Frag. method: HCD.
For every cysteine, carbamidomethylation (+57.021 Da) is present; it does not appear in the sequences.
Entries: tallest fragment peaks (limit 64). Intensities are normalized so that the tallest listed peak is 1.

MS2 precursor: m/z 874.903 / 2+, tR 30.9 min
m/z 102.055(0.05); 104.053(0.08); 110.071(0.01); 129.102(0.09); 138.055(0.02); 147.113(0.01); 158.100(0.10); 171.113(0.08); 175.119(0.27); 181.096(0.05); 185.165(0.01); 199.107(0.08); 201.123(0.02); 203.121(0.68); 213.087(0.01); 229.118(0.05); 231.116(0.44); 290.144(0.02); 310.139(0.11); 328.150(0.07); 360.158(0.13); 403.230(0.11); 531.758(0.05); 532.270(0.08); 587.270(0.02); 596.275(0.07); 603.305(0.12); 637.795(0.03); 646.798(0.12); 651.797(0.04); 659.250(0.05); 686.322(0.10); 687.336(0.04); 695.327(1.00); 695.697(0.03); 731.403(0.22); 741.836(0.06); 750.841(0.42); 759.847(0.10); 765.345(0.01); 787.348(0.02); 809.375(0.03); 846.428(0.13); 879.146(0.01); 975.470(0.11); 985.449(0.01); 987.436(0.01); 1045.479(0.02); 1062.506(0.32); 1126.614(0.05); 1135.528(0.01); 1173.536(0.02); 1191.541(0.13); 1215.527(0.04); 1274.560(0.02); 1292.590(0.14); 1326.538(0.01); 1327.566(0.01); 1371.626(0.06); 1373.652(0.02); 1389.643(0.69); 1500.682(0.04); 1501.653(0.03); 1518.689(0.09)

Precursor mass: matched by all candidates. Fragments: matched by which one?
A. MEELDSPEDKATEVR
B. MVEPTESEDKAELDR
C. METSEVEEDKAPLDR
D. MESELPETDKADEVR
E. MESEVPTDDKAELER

Result: B, MVEPTESEDKAELDR. Matches (b and y ions) = 3 for A, 21 for B, 4 for C, 5 for D and 3 for E.

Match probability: 0.99
Peak labels: 175.12 [y1], 290.14 [y2], 403.23 [y3], 532.27 [y4], 603.31 [y5], 731.40 [y6], 846.43 [y7], 975.47 [y8], 1062.51 [y9], 531.76 [y9^2], 1191.54 [y10], 596.28 [y10^2], 1292.59 [y11], 646.80 [y11^2], 1389.64 [y12], 695.33 [y12^2], 1518.69 [y13], 759.85 [y13^2], 809.38 [y14^2], 231.12 [b2], 360.16 [b3], 1045.48 [y9-17], 1173.54 [y10-18], 587.27 [y10-18^2], 637.80 [y11-18^2], 1371.63 [y12-18], 686.32 [y12-18^2], 1500.68 [y13-18], 1501.65 [y13-17], 750.84 [y13-18^2], 203.12 [a2], 171.11 [int PT-28], 181.10 [int PT-18], 199.11 [int PT], 201.12 [int VE-28], 229.12 [int VE], 310.14 [int EPT-18], 328.15 [int EPT], 659.25 [int PTESED], 102.06 [imm. E], 104.05 [imm. M]